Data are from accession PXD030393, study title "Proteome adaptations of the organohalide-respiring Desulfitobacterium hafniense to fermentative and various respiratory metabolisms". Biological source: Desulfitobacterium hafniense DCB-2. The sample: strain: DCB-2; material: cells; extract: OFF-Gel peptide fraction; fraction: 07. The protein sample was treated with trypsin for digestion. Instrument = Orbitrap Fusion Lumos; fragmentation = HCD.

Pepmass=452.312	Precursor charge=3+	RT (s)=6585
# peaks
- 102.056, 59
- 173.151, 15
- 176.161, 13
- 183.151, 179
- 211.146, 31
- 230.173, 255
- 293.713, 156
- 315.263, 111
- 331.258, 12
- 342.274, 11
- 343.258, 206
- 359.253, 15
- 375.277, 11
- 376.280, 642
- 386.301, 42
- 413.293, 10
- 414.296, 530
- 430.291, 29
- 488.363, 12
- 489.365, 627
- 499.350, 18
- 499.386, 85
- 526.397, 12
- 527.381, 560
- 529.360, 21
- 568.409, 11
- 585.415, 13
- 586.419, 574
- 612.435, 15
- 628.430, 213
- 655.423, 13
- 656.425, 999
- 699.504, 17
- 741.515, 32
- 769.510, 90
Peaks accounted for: y1 +K(tmt) 376.280; y2 +L 489.365; y3 +P 586.419; y3^2 293.713; y4 +L 699.504; b1 +(tmt)-I 343.258; b2 +A 414.296; b3 +L 527.381; b4 +E 656.425; b5 +L 769.510; y1-NH3 359.253; y3-H2O 568.409; a1 315.263; a2 386.301; a3 499.386; a4 628.430; a5 741.515; internal LP-CO 183.151; internal LP 211.146; imm(E) 102.056; whole tag 230.173
Peptide call: (tmt)-IALELPLK(tmt)
Confidence in the match: almost certain
Elemental formula: C59[13C]8H117N11[15N]2O15 | Monoisotopic mass: 1353.9001 Da | Intensity explained: 96% | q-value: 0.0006 | Protein: Lysine--tRNA ligase (lysS, B8FZE8) | Species: Desulfitobacterium hafniense | Precursor neutral mass: 1353.914 Da | Order not shown by the fragments: none